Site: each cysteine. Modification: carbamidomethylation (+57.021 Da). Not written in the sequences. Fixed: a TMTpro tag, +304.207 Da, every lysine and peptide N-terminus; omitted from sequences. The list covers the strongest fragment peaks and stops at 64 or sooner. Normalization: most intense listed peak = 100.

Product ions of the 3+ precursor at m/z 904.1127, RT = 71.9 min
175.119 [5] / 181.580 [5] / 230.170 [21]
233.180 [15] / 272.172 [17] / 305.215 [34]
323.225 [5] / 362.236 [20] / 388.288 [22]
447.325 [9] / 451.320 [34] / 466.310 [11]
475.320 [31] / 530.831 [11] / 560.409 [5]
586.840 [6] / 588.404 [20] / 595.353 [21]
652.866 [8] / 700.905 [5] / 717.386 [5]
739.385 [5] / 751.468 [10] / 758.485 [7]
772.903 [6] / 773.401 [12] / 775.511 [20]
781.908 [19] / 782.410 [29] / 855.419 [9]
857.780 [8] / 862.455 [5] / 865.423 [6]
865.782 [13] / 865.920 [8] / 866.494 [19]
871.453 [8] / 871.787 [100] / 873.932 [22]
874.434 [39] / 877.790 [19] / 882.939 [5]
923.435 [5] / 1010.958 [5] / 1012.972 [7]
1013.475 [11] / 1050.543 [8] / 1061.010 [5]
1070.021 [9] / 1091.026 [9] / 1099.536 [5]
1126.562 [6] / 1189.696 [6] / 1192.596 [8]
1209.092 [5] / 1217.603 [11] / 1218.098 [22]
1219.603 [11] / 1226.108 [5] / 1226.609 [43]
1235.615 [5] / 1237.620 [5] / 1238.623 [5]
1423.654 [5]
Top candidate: GLLYDS(+79.97)DEEDEERPARK 0.99
Error: +0.7 ppm
Cleavages seen: 13 of 16
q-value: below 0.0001
Protein match: DNA replication licensing factor MCM2 (MCM2, P49736)
Residues: 134-150
Neutral mass: 2709.316 Da
Stretches of unproven order: S6-D7, P14-R16
Peak identities: whole tag at 305.215, b1 at 362.236, a2 at 447.325, y1 at 451.320, y5^2 at 466.310, b2 at 475.320, y6^2 at 530.831, a3 at 560.409, y7-NH3^2 at 586.840, b3 at 588.404, y7^2 at 595.353, y8^2 at 652.866, y9^2 at 717.386, b4 at 751.468, y4-NH3 at 758.485, y10-H2O^2 at 772.903, y10-NH3^2 at 773.401, y4 at 775.511, y10^2 at 781.908, y10^2 isotope at 782.410, b5 at 866.494, parent-H3PO4^3 at 871.453, y12-H3PO4^2 at 873.932, y12-H3PO4^2 isotope at 874.434, y14-H3PO4^2 at 1012.972, y14-H3PO4^2 isotope at 1013.475, b7-H3PO4 at 1050.543, y7 at 1189.696, b10-H3PO4 at 1423.654

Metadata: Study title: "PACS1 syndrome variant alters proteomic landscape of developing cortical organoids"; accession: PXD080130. The biological source of the sample is Homo sapiens. Organoids were sonicated and digested with trypsin on S-Traps, then labelled in five TMTpro 16-plexes with a pooled reference channel. Peptides were split for high-pH reverse-phase fractionation (8 fractions) and Fe-NTA phosphopeptide enrichment (5 fractions), then analysed on an Orbitrap Fusion Lumos. Sample conditions: material: cortical organoids. Protein digestion was performed with trypsin. Measured on Orbitrap Fusion Lumos (HCD).